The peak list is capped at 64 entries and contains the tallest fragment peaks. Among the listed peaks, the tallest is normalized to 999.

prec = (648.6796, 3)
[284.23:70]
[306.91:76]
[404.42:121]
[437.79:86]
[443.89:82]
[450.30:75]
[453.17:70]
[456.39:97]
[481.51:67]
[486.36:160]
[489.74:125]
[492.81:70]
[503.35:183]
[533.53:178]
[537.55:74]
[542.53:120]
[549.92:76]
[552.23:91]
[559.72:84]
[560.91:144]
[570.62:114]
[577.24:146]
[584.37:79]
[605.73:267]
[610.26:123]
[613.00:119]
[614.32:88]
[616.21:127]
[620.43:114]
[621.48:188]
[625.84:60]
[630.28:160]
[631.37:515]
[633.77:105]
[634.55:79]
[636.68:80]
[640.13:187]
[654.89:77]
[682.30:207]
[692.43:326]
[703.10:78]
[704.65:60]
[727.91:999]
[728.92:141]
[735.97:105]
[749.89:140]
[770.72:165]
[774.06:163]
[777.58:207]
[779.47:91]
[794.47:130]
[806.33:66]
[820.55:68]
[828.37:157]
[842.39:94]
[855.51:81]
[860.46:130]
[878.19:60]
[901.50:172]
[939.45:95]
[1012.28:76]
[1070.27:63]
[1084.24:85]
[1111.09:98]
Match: AAFTVAAIDLGAHPEYLGK [90%]
Calculated monoisotopic mass: 1943.0153 Da
Intensity explained: 28%
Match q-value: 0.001
Taxon: Trichococcus patagoniensis
Peaks accounted for: y14^2 = 727.91, y13^2 = 692.43, y15^2 = 777.58, y17^2 = 901.50, y9^2 = 486.36, y16^2 = 828.37, b9 = 860.46, b12-H2O^2 or y10^2 = 542.53, b9-H2O = 842.39, b7-H2O = 614.32

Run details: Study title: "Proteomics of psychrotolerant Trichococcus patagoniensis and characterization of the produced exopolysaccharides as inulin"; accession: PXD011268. The sample was taken from Trichococcus patagoniensis. Cells lysed by French press; 40 µg protein run briefly on SDS gel, Coomassie stained, reduced and carbamidomethylated, cut into 4 slices, in-gel trypsin digestion; nanoLC–LTQ-Orbitrap XL MS/MS. Conditions of this sample: strain: DSM 18806T; material: cells; treatment: growth at 30 °C; extract: French press lysate, in-gel tryptic digest; fraction: gel slice b. The enzyme used for digestion was trypsin. Spectra were acquired by CID fragmentation. Fragments were measured at unit resolution, so match them within 0.5 m/z.